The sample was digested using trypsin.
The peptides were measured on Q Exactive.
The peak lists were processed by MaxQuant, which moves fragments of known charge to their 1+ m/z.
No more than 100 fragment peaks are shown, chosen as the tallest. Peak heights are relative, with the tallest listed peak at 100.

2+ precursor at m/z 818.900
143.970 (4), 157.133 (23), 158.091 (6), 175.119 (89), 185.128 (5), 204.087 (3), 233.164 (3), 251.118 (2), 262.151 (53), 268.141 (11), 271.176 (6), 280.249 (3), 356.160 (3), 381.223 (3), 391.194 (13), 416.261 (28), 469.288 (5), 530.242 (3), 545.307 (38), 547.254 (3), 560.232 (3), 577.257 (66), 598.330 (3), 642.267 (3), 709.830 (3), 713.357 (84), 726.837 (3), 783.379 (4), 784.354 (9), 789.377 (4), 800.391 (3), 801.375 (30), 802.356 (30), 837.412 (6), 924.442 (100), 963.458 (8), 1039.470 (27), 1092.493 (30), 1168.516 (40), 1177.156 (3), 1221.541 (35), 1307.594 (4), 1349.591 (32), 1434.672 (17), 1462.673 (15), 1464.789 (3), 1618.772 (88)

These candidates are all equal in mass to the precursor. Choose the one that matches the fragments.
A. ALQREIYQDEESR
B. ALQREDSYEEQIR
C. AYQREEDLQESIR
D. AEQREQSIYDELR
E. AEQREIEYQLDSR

B = ALQREDSYEEQIR. Ion matches (b and y): 11 for A, 19 for B, 4 for C, 4 for D and 5 for E.

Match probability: 99%
Identified fragments:
y7: 924.44
y1: 175.12
b6: 713.36
y9: 1168.52
y4: 545.31
b10: 1221.54
b11: 1349.59
b9: 1092.49
y3: 416.26
y8: 1039.47
a2: 157.13
y11-18: 1434.67
b12: 1462.67
b8: 963.46
y2-17: 271.18
y1-17: 158.09
y6: 837.41
b4: 469.29
b2: 185.13
y10-17: 1307.59
y12^2+: 783.38
b7: 800.39
b5: 598.33
y11^2+: 726.84